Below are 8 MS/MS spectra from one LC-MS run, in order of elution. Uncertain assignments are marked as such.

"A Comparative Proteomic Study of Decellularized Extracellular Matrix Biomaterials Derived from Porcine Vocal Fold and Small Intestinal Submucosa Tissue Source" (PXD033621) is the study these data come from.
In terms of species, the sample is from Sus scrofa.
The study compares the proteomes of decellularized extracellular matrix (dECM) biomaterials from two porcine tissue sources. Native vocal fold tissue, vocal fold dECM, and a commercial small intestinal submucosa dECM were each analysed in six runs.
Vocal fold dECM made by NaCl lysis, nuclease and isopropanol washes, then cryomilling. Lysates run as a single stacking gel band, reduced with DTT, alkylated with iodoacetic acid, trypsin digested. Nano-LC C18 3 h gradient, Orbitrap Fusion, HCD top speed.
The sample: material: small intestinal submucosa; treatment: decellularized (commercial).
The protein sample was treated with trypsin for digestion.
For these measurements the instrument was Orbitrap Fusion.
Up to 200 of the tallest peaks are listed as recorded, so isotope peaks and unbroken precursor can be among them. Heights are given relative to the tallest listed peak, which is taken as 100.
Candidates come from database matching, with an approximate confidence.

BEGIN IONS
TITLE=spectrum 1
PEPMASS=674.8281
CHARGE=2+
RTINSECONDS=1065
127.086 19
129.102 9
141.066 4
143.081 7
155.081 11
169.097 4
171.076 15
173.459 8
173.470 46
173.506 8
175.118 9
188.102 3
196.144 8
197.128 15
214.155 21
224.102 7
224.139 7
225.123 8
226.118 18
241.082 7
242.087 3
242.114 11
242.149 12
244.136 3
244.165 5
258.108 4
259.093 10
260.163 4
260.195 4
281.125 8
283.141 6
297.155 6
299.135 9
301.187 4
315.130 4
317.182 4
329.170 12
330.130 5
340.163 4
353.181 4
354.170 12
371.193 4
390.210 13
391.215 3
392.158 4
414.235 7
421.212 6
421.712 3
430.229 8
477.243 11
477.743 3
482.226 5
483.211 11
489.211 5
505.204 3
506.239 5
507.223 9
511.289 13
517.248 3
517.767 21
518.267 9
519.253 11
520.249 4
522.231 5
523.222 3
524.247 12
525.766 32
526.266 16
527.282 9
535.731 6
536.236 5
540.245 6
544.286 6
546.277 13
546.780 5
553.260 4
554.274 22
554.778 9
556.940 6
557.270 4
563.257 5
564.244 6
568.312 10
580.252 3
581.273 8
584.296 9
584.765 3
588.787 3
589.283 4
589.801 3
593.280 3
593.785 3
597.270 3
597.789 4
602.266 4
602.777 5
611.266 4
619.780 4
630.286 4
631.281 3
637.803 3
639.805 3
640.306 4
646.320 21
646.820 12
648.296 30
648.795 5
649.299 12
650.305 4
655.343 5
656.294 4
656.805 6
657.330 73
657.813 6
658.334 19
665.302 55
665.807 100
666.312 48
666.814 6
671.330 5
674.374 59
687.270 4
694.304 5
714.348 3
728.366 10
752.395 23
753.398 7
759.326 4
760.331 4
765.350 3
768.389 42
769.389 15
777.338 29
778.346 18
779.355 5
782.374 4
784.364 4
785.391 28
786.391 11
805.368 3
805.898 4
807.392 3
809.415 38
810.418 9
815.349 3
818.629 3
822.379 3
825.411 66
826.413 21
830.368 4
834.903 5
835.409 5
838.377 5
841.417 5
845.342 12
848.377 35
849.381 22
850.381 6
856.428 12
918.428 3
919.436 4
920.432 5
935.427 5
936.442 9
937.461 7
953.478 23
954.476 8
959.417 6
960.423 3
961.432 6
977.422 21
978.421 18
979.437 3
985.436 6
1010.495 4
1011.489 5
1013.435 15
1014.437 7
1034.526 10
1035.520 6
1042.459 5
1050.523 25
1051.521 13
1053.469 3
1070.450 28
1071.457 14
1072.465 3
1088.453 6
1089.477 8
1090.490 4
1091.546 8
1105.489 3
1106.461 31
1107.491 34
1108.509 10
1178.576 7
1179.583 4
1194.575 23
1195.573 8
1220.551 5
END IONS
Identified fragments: 127.09 -> a2, 129.10 -> y1-H2O, 155.08 -> b2, 224.10 -> b3-H2O, 242.11 -> b3, 244.17 -> y2, 258.11 -> GP(ox)S internal, 281.13 -> b4-H2O, 283.14 -> GPQ internal, 299.14 -> b4, 301.19 -> y3, 315.13 -> GP(ox)SG internal, 340.16 -> GPQG internal, 414.24 -> y4, 477.24 -> y10 2+, 477.74 -> y10 2+ 13C, 506.24 -> b6-H2O, 507.22 -> b6-NH3, 511.29 -> y5, 517.25 -> y11-NH3 2+, 524.25 -> b6, 525.77 -> y11 2+, 526.27 -> y11 2+ 13C, 540.25 -> PQGP(ox)SG internal, 554.27 -> y12 2+, 554.78 -> y12 2+ 13C, 563.26 -> b7-H2O, 564.24 -> b7-NH3, 568.31 -> y6, 581.27 -> b7, 588.79 -> y13-H2O 2+, 589.28 -> y13-NH3 2+, 597.79 -> y13 2+, 637.80 -> y14-NH3 2+, 646.32 -> y14 2+, 646.82 -> y14 2+ 13C, 655.34 -> y7, 768.39 -> y8, 769.39 -> y8 13C, 807.39 -> y9-H2O, 825.41 -> y9, 826.41 -> y9 13C, 838.38 -> b10, 935.43 -> b11, 936.44 -> y10-NH3, 953.48 -> y10, 954.48 -> y10 13C, 1050.52 -> y11, 1051.52 -> y11 13C, 1088.45 -> b13-NH3, 1105.49 -> b13, 1194.58 -> y13, 1195.57 -> y13 13C
Likeliest peptide: GPSGPQGP(ox)SGPP(ox)GPK
Est. probability: 0.40
Alternative assignments: GPSGPQGPSGP(ox)P(ox)GPK, probability 0.20; GPSGPQGPSGPP(ox)GP(ox)K, probability 0.10
Localization is not certain.

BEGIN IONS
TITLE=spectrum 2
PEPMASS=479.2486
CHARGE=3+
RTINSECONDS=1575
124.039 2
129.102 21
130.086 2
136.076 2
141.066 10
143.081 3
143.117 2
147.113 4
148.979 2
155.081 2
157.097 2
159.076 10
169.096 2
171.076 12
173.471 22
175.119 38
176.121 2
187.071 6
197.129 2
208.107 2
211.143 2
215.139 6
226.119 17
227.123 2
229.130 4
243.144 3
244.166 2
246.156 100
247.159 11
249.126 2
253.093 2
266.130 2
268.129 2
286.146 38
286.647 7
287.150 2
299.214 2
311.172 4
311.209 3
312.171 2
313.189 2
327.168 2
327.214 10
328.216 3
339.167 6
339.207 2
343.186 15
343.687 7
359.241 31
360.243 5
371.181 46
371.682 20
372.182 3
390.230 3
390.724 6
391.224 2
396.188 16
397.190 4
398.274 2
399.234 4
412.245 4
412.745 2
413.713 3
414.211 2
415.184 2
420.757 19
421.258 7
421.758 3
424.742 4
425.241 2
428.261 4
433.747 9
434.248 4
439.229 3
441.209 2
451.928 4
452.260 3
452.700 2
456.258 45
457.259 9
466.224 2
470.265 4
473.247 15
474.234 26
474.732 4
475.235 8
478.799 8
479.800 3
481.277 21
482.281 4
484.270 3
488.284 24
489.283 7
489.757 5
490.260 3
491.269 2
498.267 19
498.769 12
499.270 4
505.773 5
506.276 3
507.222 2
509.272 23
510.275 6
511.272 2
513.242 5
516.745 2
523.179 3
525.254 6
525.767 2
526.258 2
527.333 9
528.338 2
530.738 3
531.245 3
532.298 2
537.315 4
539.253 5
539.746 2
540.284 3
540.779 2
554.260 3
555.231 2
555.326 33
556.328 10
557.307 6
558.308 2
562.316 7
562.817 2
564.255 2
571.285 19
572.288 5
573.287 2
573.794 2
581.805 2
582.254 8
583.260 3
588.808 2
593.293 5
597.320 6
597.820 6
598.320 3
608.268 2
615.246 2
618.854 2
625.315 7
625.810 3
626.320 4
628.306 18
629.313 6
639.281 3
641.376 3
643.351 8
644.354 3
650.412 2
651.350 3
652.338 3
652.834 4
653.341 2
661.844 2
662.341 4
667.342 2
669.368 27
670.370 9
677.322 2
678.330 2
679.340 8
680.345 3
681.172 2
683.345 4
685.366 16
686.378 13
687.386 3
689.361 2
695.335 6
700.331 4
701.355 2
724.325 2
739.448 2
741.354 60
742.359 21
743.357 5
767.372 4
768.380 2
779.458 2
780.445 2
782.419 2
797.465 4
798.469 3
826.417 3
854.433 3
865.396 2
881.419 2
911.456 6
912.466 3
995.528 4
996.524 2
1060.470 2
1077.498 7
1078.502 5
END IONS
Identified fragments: 175.12 -> y1, 176.12 -> y1 13C, 229.13 -> y2-NH3, 246.16 -> y2, 247.16 -> y2 13C, 327.21 -> b3, 328.22 -> b3 13C, 359.24 -> y3, 360.24 -> y3 13C, 390.23 -> b7-H2O 2+, 390.72 -> b7-NH3 2+, 391.22 -> b7-NH3 2+ 13C, 399.23 -> b7 2+, 428.26 -> a4, 439.23 -> b4-NH3, 441.21 -> y7 2+, 456.26 -> b4, 457.26 -> b4 13C, 466.22 -> b8-NH3 2+, 473.25 -> prec-H2O 3+, 488.28 -> y4, 489.28 -> y4 13C, 523.18 -> NKC(triox)E internal, 527.33 -> a5, 528.34 -> a5 13C, 530.74 -> b9-NH3 2+, 537.32 -> b5-H2O, 539.25 -> b9 2+, 555.33 -> b5, 556.33 -> b5 13C, 639.28 -> y5, 641.38 -> a6, 652.34 -> b6-NH3, 653.34 -> b6-NH3 13C, 669.37 -> b6, 670.37 -> b6 13C, 767.37 -> y6, 768.38 -> y6 13C, 779.46 -> b7-H2O, 780.45 -> b7-NH3, 797.47 -> b7, 798.47 -> b7 13C, 881.42 -> y7, 1060.47 -> b9-NH3, 1077.50 -> b9, 1078.50 -> b9 13C
Likeliest peptide: RGLEVNKC(triox)EIAR
Est. probability: 0.90
Alternative assignments: none

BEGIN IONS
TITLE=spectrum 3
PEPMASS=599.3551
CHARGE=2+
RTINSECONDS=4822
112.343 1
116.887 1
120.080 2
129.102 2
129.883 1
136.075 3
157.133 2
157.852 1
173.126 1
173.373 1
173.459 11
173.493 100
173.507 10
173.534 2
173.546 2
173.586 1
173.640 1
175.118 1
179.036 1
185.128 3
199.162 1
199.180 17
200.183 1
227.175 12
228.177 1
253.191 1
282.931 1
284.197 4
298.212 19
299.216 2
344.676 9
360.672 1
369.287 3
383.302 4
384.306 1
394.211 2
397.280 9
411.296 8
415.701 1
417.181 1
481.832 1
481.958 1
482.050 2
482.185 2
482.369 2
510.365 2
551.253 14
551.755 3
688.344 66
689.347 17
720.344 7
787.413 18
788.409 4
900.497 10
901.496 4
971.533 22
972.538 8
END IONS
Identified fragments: 157.13 -> LA-CO internal, 175.12 -> y1, 185.13 -> LA internal, 199.18 -> a2, 200.18 -> a2 13C, 227.18 -> b2, 228.18 -> b2 13C, 284.20 -> ALV internal, 298.21 -> b3, 299.22 -> b3 13C, 344.68 -> y6 2+, 383.30 -> a4, 384.31 -> a4 13C, 394.21 -> y7 2+, 397.28 -> LALV internal, 411.30 -> b4, 417.18 -> VP(ox)M(ox)G internal, 482.37 -> a5, 510.37 -> b5, 688.34 -> y6, 689.35 -> y6 13C, 787.41 -> y7, 900.50 -> y8, 901.50 -> y8 13C, 971.53 -> y9, 972.54 -> y9 13C
Likeliest peptide: LLALVP(ox)M(ox)GVPR
Est. probability: 0.35
Alternative assignments: LLALVPM(ox)GVP(ox)R, probability 0.35; LLALVP(ox)MGVP(ox)R, probability 0.05
Localization is not certain.

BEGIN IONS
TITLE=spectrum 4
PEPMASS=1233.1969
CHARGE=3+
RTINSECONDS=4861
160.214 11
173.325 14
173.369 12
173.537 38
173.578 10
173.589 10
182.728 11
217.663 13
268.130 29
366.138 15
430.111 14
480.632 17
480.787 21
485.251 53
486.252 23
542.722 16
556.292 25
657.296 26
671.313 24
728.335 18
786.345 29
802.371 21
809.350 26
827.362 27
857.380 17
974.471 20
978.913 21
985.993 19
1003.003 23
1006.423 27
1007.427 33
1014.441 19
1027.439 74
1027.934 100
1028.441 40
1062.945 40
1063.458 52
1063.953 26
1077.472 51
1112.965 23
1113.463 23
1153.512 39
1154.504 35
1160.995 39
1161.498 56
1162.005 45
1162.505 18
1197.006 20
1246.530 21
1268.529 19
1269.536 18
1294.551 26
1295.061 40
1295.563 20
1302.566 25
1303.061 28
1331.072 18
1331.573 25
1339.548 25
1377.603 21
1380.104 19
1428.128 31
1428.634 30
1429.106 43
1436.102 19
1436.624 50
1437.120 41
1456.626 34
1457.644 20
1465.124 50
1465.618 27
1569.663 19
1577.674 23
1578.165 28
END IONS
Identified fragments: 268.13 -> GPP(ox) internal, 485.25 -> y3, 486.25 -> y3 13C, 657.30 -> y5, 786.35 -> y6, 809.35 -> b10-H2O, 827.36 -> b10, 978.91 -> y18 2+, 1006.42 -> y8, 1007.43 -> y8 13C, 1027.44 -> y19 2+, 1027.93 -> y19 2+ 13C, 1028.44 -> y19 2+ 13C2, 1077.47 -> b13-NH3, 1153.51 -> y9, 1161.00 -> y22 2+, 1161.50 -> y22 2+ 13C, 1162.01 -> y22 2+ 13C2, 1162.51 -> y22 2+ 13C3, 1268.53 -> y10, 1269.54 -> y10 13C, 1302.57 -> y25 2+, 1303.06 -> y25 2+ 13C, 1331.07 -> y26 2+, 1331.57 -> y26 2+ 13C, 1377.60 -> b16, 1436.10 -> y28 2+, 1569.66 -> b18-H2O
Likeliest peptide: GSQGSQGPAGPP(ox)GP(ox)P(ox)GP(ox)PGPP(ox)GPSGGGYDFGYEGDFYR
Est. probability: 0.35
Alternative assignments: none

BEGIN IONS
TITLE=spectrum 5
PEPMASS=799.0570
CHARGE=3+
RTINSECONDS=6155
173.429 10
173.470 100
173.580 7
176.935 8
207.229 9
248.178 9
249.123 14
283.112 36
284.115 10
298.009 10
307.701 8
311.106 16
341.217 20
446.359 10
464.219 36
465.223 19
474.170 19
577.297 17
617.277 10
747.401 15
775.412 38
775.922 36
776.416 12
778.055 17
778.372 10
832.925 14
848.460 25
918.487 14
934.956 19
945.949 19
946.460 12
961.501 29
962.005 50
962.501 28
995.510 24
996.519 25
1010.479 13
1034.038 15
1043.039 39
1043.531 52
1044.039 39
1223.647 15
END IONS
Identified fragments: 249.12 -> FT internal, 283.11 -> a2, 284.12 -> a2 13C, 311.11 -> b2, 341.22 -> GLIG internal, 464.22 -> y4, 465.22 -> y4 13C, 474.17 -> b3, 577.30 -> y5, 747.40 -> y7, 775.41 -> y14 2+, 832.93 -> y15 2+, 848.46 -> y8, 961.50 -> y18 2+, 962.01 -> y18 2+ 13C, 962.50 -> y18 2+ 13C2, 995.51 -> y9, 996.52 -> y9 13C, 1034.04 -> y19-H2O 2+, 1043.04 -> y19 2+, 1223.65 -> y11
Likeliest peptide: M(ox)YYSAVDPTKDIFTGLIGPM(diox)K
Est. probability: 0.85
Alternative assignments: none

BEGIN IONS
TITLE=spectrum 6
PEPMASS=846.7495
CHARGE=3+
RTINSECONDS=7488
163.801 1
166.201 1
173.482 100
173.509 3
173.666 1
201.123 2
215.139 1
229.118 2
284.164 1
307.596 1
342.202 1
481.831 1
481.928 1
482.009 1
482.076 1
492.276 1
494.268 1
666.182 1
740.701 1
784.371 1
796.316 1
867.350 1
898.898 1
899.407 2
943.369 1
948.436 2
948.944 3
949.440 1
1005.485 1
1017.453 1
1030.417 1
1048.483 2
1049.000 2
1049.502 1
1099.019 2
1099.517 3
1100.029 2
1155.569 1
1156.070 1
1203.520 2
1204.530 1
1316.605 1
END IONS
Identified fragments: 201.12 -> a2, 229.12 -> b2, 342.20 -> b3, 898.90 -> y15 2+, 899.41 -> y15 2+ 13C, 948.44 -> y16 2+, 948.94 -> y16 2+ 13C, 949.44 -> y16 2+ 13C2, 1099.02 -> y19 2+, 1099.52 -> y19 2+ 13C, 1155.57 -> y20 2+, 1156.07 -> y20 2+ 13C, 1203.52 -> y10, 1204.53 -> y10 13C, 1316.61 -> y11
Likeliest peptide: DIITSIVN(deam)DLHIWENNC(cm)PVGAR
Est. probability: 0.45
Alternative assignments: DIITSIVNDLHIWENN(deam)C(cm)PVGAR, probability 0.15; DIITSIVNDLHIWEN(deam)NC(cm)PVGAR, probability 0.15
Localization is not certain.

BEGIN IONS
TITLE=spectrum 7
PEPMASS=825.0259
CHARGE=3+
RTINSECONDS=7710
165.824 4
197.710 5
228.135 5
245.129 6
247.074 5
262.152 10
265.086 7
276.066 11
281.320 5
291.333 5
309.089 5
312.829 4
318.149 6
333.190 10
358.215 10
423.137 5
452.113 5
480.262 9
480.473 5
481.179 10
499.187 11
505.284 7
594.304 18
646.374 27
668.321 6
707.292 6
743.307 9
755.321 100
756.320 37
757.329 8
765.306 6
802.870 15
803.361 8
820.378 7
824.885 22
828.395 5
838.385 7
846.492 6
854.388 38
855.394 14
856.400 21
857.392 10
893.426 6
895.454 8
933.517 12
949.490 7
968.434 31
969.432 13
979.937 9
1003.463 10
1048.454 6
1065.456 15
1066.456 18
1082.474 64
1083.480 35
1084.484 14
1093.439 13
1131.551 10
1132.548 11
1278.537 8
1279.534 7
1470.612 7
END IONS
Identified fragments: 228.14 -> NI internal, 245.13 -> y2-NH3, 247.07 -> TM(diox)-H2O internal, 262.15 -> y2, 265.09 -> TM(diox) internal, 276.07 -> C(cm)N internal, 318.15 -> b3-H2O, 333.19 -> y3, 358.22 -> PFL internal, 423.14 -> FC(cm)N internal, 480.26 -> y4, 481.18 -> b4-H2O, 499.19 -> b4, 505.28 -> PFLF internal, 594.30 -> y5, 743.31 -> b6, 755.32 -> y6, 756.32 -> y6 13C, 757.33 -> y6 13C2, 838.39 -> b7-H2O, 854.39 -> y7, 855.39 -> y7 13C, 856.40 -> b7, 857.39 -> y14-NH3 2+, 968.43 -> y8, 969.43 -> y8 13C, 1003.46 -> b8, 1065.46 -> y9-NH3, 1066.46 -> y9-NH3 13C, 1082.47 -> y9, 1083.48 -> y9 13C, 1084.48 -> y9 13C2, 1278.54 -> b10, 1279.53 -> b10 13C, 1470.61 -> y12
Likeliest peptide: FSTM(diox)PFLFC(cm)NINNVC(cm)NFASR
Est. probability: 0.90
Alternative assignments: none

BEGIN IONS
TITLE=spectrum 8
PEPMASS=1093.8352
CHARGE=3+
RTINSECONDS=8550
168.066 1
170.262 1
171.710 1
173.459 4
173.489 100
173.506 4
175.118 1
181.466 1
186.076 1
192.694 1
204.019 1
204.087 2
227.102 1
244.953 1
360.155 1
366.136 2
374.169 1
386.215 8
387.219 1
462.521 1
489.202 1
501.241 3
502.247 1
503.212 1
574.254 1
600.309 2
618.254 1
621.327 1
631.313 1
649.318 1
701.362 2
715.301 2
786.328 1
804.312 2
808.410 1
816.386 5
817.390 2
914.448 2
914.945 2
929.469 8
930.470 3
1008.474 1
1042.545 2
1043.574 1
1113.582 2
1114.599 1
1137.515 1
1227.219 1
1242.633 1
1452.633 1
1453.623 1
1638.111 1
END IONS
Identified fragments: 175.12 -> y1, 374.17 -> PEF internal, 386.22 -> y3, 387.22 -> y3 13C, 489.20 -> DLP(ox)M(ox) internal, 501.24 -> y4, 502.25 -> y4 13C, 503.21 -> PEFE internal, 574.25 -> PEFEA internal, 600.31 -> y5, 621.33 -> a6, 631.31 -> b6-H2O, 649.32 -> b6, 701.36 -> y6, 808.41 -> y14 2+, 816.39 -> y7, 817.39 -> y7 13C, 914.45 -> y16 2+, 914.95 -> y16 2+ 13C, 929.47 -> y8, 930.47 -> y8 13C, 1008.47 -> b9, 1042.55 -> y9, 1113.58 -> y10, 1137.52 -> b10, 1242.63 -> y11, 1452.63 -> b13
Likeliest peptide: SLGYDLP(ox)M(ox)VEEGEPDPEFEAILDTVDPNR
Est. probability: 0.75
Alternative assignments: none